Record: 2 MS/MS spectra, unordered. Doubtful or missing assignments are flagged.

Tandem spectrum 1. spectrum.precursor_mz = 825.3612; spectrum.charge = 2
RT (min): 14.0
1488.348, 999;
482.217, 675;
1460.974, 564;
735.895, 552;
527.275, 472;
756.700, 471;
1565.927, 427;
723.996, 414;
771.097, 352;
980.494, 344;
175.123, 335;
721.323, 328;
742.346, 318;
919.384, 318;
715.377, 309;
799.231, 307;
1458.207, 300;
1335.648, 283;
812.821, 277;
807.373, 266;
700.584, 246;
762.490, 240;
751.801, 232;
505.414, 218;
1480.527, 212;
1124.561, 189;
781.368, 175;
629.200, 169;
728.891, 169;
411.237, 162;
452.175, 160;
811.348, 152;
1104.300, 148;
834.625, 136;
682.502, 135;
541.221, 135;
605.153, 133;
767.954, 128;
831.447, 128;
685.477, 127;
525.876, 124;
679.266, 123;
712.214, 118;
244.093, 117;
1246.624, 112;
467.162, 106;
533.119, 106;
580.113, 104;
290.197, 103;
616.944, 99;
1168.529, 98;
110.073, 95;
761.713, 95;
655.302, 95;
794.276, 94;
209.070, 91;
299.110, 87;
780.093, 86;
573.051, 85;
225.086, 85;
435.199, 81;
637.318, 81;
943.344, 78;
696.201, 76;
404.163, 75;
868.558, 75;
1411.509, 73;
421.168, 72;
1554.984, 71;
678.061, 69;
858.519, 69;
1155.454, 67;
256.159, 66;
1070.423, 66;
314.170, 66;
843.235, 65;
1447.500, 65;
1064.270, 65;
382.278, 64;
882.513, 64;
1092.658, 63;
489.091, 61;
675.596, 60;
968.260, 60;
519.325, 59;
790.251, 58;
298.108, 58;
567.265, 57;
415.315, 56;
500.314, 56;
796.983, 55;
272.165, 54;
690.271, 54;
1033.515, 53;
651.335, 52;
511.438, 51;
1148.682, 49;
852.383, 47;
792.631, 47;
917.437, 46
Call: M[Oxidation]QQHEQALADC[Trioxidation]RR
Conf.: 0.40
Peak identities: imm. H 110.07; y1 175.12; b3 404.16; y3 482.22; b4 541.22; y6 781.37

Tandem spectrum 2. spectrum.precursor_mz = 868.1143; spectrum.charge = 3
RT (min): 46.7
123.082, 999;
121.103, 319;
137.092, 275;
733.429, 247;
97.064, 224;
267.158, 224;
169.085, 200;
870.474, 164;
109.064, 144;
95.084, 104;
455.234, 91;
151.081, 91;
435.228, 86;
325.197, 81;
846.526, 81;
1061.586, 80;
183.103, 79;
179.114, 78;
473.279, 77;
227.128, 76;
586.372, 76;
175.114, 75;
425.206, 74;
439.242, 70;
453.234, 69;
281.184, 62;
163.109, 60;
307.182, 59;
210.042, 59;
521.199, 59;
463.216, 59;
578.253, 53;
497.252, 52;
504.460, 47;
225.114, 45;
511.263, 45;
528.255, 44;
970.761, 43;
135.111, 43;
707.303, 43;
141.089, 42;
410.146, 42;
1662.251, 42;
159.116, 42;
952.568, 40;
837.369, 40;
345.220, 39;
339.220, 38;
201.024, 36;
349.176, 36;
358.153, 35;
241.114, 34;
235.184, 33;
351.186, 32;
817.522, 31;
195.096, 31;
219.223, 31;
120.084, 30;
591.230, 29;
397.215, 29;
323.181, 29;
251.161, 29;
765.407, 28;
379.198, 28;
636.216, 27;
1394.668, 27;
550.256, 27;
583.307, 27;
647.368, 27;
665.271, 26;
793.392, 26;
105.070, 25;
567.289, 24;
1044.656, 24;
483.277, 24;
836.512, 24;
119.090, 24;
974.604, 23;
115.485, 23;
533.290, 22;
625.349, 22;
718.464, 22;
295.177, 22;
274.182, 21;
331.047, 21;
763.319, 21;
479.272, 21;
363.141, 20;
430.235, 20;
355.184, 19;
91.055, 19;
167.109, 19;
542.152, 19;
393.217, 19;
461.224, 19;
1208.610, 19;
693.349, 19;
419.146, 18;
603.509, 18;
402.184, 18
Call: VC[Trioxidation]VIDEIGKM[Oxidation]ELFSQLFIQAVR
Conf.: 0.35
Peak identities: y2 274.18; y3 345.22; a4 435.23; b4 463.22; y4 473.28; y8-NH3 2+ 479.27; a5 550.26; b5 578.25; y5 586.37; b6 707.30; y6 733.43; y7 846.53; b12 1394.67

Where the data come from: In terms of species, the sample is from Homo sapiens. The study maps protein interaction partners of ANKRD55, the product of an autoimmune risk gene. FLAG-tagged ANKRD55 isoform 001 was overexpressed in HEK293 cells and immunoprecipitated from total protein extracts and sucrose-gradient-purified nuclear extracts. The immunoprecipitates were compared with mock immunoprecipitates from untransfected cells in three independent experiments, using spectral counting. Sample conditions: strain: HEK293; material: cells; genotype: overexpression of FLAG-ANKRD55 isoform 001; extract: total protein extract, FLAG immunoprecipitate; method: nanoLC-MS/MS, LTQ Orbitrap XL, DDA CID. Enzyme: trypsin. MS/MS fragmentation: CID.